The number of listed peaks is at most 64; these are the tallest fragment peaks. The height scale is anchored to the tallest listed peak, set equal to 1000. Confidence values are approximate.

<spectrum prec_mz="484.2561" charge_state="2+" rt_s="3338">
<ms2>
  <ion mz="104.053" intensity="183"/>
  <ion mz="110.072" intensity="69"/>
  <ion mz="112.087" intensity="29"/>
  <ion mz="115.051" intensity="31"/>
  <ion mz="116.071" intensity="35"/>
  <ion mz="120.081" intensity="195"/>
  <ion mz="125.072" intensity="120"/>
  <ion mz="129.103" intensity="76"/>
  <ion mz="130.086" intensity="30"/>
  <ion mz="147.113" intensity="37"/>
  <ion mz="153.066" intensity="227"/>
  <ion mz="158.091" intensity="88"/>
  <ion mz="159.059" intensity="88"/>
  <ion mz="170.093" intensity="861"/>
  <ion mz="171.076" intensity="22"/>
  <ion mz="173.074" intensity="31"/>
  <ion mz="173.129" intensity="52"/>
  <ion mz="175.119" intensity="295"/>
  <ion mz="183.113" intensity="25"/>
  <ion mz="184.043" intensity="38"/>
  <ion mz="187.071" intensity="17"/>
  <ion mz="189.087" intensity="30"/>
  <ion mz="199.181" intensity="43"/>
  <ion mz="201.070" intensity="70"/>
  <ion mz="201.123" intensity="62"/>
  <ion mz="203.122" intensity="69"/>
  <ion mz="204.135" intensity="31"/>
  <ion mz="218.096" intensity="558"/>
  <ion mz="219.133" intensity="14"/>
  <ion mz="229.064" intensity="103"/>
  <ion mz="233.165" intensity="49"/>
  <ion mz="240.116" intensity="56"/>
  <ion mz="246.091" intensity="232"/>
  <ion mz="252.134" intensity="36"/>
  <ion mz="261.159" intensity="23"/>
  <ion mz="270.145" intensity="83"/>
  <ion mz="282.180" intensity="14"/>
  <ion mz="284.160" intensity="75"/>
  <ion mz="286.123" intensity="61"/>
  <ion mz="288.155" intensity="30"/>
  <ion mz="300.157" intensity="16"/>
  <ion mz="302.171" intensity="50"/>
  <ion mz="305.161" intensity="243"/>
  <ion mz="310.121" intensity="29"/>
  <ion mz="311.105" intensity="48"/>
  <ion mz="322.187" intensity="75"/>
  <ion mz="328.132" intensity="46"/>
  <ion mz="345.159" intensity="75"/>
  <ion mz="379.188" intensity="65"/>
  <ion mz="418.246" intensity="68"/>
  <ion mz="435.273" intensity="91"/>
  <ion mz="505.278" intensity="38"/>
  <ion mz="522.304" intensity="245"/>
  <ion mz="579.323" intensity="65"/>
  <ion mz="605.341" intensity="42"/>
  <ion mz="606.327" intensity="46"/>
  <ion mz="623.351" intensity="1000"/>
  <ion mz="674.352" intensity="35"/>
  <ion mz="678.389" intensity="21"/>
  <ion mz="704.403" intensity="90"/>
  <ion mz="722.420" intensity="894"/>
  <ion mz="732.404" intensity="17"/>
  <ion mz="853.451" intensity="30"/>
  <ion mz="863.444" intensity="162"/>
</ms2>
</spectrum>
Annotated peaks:
623.351 → y5
722.420 → y6
218.096 → a2
175.119 → y1
522.304 → y4
305.161 → y2-17
246.091 → b2
120.081 → Imm-F
104.053 → Imm-M
229.064 → b2-17
435.273 → y3
704.403 → y6-18
158.091 → y1-17
270.145 → internal VTS-18
322.187 → y2
284.160 → internal TSL-18
345.159 → b3
418.246 → y3-17
201.123 → internal VT
173.129 → internal VT-28
302.171 → internal TSL
233.165 → internal LF-28
328.132 → b3-17
606.327 → y5-17
605.341 → y5-18
505.278 → y4-17
189.087 → internal TS
288.155 → internal VTS
112.087 → Imm-R-17
183.113 → internal VT-18
261.159 → internal LF
171.076 → internal TS-18
Match: NMVTSLFR - very high
Modifications: none | Intensity explained: 67% | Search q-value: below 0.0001

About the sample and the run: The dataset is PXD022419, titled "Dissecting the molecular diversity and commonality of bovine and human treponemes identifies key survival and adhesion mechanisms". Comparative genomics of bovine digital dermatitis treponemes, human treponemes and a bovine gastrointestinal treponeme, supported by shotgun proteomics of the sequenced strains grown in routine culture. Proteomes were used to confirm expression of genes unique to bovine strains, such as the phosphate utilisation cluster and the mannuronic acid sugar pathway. Sample details: material: cell pellet. Protein digestion was performed with trypsin. The mass spectrometer was Q Exactive.